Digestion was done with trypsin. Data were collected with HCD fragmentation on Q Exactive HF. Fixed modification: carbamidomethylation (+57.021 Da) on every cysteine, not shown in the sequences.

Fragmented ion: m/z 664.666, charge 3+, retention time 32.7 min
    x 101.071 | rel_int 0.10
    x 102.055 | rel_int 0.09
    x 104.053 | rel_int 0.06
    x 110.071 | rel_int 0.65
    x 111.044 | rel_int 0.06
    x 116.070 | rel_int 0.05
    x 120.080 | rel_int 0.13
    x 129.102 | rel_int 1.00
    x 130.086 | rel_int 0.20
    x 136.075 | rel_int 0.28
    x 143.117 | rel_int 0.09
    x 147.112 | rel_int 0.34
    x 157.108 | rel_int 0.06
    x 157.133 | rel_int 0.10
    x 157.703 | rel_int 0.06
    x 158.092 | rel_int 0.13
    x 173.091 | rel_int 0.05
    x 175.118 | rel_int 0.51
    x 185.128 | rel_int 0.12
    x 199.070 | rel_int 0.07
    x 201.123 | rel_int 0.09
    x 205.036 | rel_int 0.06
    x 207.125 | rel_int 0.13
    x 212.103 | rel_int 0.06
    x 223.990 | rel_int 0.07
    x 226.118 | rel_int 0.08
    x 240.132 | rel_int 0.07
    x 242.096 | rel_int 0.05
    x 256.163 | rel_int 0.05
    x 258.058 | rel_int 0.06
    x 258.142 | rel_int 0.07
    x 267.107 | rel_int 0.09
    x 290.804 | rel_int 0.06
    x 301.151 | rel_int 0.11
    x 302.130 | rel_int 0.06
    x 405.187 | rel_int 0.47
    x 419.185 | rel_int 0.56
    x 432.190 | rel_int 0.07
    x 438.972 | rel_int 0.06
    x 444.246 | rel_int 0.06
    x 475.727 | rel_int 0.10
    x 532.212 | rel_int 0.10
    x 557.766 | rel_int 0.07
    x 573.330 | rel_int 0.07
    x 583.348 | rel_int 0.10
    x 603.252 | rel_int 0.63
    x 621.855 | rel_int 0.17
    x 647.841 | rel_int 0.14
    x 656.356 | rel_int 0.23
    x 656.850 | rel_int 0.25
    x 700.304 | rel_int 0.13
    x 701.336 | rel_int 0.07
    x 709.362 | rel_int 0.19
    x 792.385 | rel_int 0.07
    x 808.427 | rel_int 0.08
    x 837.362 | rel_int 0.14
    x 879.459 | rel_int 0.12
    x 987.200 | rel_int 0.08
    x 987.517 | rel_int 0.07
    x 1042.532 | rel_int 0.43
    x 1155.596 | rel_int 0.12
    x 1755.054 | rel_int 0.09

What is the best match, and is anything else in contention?
REDMAPHIYAVAQTAYR
Probability: 99%

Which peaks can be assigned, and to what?
175.12 is y1, 709.36 is y6, 808.43 is y7, 879.46 is y8, 1042.53 is y9, 532.21 is b4, 603.25 is b5, 302.13 is b5++, 700.30 is b6, 837.36 is b7, 419.19 is b7++, 475.73 is b8++, 792.39 is b14++, 157.11 is y1-H2O, 158.09 is y1-NH3, 173.09 is internal TA, 301.15 is internal AQT, 101.07 is imm Q, 102.06 is imm E, 104.05 is imm M, 110.07 is imm H, 136.08 is imm Y